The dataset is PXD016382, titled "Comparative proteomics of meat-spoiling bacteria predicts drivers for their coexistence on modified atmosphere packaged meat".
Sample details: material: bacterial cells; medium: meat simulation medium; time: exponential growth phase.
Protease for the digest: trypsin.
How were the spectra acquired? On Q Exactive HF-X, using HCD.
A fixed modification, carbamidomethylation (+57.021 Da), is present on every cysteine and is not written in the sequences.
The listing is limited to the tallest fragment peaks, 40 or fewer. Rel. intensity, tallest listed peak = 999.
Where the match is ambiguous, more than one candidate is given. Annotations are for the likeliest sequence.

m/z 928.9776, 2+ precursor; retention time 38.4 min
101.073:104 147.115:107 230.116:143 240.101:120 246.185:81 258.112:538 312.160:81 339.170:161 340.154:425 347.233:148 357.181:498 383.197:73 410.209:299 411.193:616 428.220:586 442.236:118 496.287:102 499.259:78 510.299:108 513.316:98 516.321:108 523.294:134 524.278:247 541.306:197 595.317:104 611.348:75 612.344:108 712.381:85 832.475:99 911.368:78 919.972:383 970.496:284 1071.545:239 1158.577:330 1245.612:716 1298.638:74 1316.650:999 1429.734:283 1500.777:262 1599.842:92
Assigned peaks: 147.115 is y1 | 246.185 is y2 | 347.233 is y3 | 510.299 is y4 | 611.348 is y5 | 970.496 is y9 | 1071.545 is y10 | 1158.577 is y11 | 1245.612 is y12 | 1316.650 is y13 | 1429.734 is y14 | 1500.777 is y15 | 1599.842 is y16 | 258.112 is b2 | 357.181 is b3 | 428.220 is b4 | 541.306 is b5 | 612.344 is b6 | 1298.638 is y13-H2O | 240.101 is b2-H2O | 339.170 is b3-H2O | 340.154 is b3-NH3 | 410.209 is b4-H2O | 411.193 is b4-NH3 | 523.294 is b5-H2O | 524.278 is b5-NH3 | 595.317 is b6-NH3 | 101.073 is a1 | 230.116 is a2 | 919.972 is prec-H2O^2+
Candidate sequences:
1. QEVAIASSTGSNTTYTVK	99%
PTMs: none | Share of listed intensity explained: 90% | Backbone bonds with an ion: 13 of 17 | Order not fixed by the main ion series: Q1-E2, G10-T13